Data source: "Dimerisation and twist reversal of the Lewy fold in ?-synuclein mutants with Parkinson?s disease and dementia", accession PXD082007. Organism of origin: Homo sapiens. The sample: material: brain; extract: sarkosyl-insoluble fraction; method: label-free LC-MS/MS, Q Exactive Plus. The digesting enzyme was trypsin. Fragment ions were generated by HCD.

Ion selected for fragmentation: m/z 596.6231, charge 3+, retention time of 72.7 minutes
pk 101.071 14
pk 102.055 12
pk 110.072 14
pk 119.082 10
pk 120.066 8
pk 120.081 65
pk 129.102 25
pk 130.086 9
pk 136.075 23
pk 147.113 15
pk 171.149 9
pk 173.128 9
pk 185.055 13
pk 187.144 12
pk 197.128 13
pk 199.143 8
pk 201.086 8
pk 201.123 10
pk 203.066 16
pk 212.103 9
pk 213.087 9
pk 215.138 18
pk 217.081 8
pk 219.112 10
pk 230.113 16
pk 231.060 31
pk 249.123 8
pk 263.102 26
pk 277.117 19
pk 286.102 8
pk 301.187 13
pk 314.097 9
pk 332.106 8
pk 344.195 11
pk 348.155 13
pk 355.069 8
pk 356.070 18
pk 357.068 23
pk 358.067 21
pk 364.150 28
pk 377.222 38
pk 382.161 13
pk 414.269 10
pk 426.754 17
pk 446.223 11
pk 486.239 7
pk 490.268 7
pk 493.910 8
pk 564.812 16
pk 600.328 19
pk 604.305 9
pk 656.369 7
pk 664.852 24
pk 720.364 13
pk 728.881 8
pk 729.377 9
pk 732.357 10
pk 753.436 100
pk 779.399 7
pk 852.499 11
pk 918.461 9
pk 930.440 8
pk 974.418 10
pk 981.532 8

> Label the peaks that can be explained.
147.113 y1 +K, 301.187 y3 +PG, 753.436 y7, 377.222 y7++, 852.499 y8 +V, 426.754 y8++, 981.532 y9 +E, 564.812 y10++ +F, 600.328 y11++ +A, 664.852 y12++ +E, 728.881 y13++ +Q, 779.399 y14++ +T, 231.060 b2 +DD, 332.106 b3 +T, 129.102 y1-H2O, 130.086 y1-NH3, 720.364 y13-NH3++, 314.097 b3-H2O, 203.066 a2, 197.128 int. VP, 201.086 int. EA, 212.103 int. TQ-H2O, 217.081 int. DT, 219.112 int. AF, 230.113 int. TQ, 249.123 int. FE-CO, 277.117 int. FE, 348.155 int. EAF, 101.071 Q immonium, 102.055 E immonium, 120.081 F immonium, 729.377 y13++ M+1

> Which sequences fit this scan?
DDTQEAFEVPQRAPGK
Reliability: confident

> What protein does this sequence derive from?
FERM, ARHGEF and pleckstrin domain-containing protein 1 (FARP1, Q9Y4F1), residues 48 to 63.

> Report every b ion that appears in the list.
b2 and b3.